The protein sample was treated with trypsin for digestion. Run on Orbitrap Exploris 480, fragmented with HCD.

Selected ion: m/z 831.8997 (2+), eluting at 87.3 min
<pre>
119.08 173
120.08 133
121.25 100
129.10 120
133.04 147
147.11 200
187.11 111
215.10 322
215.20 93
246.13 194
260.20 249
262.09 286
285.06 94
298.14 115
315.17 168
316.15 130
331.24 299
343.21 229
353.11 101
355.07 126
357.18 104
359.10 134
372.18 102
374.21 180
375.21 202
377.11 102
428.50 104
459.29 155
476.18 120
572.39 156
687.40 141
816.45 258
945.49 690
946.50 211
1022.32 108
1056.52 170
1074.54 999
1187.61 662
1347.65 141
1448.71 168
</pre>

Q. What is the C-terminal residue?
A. Residue: lysine (K).

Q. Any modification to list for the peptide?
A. Yes, it carries carbamidomethylation on C4.

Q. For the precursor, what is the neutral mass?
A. Using (m/z − 1.00728) × 2, the mass is 1661.785 Da.

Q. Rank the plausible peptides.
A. VDTC[Carbamidomethyl]LEEEDLQALK
Assignment confidence: 99%

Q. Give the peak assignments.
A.
147.11: y1 +K
260.20: y2 +L
331.24: y3 +A
459.29: y4 +Q
572.39: y5 +L
687.40: y6 +D
816.45: y7 +E
945.49: y8 +E
1074.54: y9 +E
1187.61: y10 +L
1347.65: y11 +C[Carbamidomethyl]
1448.71: y12 +T
215.10: b2 +VD
316.15: b3 +T
476.18: b4 +C[Carbamidomethyl]
129.10: y1-H2O
1056.52: y9-H2O
298.14: b3-H2O
187.11: a2
262.09: internal TC[Carbamidomethyl]
359.10: internal DTC[Carbamidomethyl]-H2O
377.11: internal DTC[Carbamidomethyl]
133.04: imm. C(cam)